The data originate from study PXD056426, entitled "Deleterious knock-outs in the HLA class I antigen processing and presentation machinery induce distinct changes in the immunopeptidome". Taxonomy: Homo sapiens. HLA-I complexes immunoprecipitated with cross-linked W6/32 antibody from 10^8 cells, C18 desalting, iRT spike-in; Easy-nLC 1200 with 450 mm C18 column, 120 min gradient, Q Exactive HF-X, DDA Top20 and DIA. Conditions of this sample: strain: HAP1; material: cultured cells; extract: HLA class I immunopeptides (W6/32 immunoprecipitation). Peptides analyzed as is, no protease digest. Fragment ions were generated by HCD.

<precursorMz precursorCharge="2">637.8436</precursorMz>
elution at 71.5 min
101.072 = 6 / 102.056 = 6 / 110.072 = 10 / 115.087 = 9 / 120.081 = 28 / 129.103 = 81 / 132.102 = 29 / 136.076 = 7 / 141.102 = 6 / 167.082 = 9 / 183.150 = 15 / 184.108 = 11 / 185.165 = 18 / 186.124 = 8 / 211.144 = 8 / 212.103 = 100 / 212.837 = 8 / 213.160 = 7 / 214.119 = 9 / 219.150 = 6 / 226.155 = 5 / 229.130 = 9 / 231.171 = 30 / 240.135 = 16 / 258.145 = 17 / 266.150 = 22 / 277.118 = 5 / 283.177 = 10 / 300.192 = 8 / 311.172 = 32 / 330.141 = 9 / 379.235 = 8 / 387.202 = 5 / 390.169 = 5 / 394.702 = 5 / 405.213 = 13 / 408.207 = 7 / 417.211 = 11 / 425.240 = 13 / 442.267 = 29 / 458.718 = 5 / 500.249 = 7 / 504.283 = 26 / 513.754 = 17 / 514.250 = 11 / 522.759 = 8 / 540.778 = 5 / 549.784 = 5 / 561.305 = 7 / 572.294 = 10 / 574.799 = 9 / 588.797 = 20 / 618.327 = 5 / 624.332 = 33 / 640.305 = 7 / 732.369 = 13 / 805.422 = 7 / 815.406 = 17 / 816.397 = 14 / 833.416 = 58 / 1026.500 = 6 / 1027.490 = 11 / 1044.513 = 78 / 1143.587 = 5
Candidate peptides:
1) KEFVGGNTPNVL (prob. 0.99)
Calculated monoisotopic mass: 1273.6667 Da
Error: +4.7 ppm
Explained intensity: 66%
Cleavages seen: 9 of 11
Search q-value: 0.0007
Protein match: Apolipoprotein L2 (APOL2, Q9BQE5)
Species: Homo sapiens
Peak annotations:
imm E	102.06
imm F	120.08
y1	132.10
internal PN-CO	184.11
internal NV-CO	186.12
internal PN	212.10
y2-H2O	213.16
internal NV	214.12
y2	231.17
b2-H2O	240.14
b2	258.15
internal EF	277.12
internal PNV	311.17
internal GGNT	330.14
b3-H2O	387.20
b3	405.21
b8-H2O 2+	408.21
b8 2+	417.21
y4-NH3	425.24
y4	442.27
b4	504.28
b10-H2O 2+	513.75
b10-NH3 2+	514.25
b10 2+	522.76
b5	561.31
b11 2+	572.29
b6	618.33
b7	732.37
a8	805.42
b8-H2O	815.41
b8-NH3	816.40
b8	833.42
b10-H2O	1026.50
b10-NH3	1027.49
b10	1044.51
b11	1143.59